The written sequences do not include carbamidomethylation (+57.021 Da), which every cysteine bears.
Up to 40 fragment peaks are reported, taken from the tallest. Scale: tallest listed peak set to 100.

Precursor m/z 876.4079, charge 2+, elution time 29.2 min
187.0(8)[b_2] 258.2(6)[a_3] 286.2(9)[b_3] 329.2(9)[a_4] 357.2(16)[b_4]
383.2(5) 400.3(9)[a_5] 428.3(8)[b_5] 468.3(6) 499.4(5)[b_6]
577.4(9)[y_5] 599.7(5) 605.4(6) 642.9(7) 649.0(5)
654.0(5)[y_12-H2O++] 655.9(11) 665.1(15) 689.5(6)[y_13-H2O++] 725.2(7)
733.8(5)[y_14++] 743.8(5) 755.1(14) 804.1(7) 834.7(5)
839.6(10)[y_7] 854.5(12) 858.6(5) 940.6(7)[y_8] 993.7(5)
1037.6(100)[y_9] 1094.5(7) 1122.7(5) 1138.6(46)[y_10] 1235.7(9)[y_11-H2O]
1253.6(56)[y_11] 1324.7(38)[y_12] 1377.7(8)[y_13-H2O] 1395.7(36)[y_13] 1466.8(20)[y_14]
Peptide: DAVAAADTPTFDTATER
Posterior probability: 99%
Not ruled out: none
Chemical formula: C73H114N20O30; Theoretical neutral mass: 1750.8010 Da; Error: +0.2 ppm; Backbone bonds with an ion: 10 of 16

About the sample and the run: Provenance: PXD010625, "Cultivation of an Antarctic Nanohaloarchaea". The sample: run type: fraction series; organism: Candidatus Nanohaloarchaeum antarcticus with Halorubrum lacusprofundi (enrichment co-culture); material: cells (whole cell protein extract); extract: SDS-PAGE gel slice, in-gel trypsin digest; fraction: gel slice 175-315 kDa. Digestion of the proteins employed trypsin. Note that the instrument was Orbitrap Fusion Lumos. The fragment scans are low resolution (about ±0.5 m/z).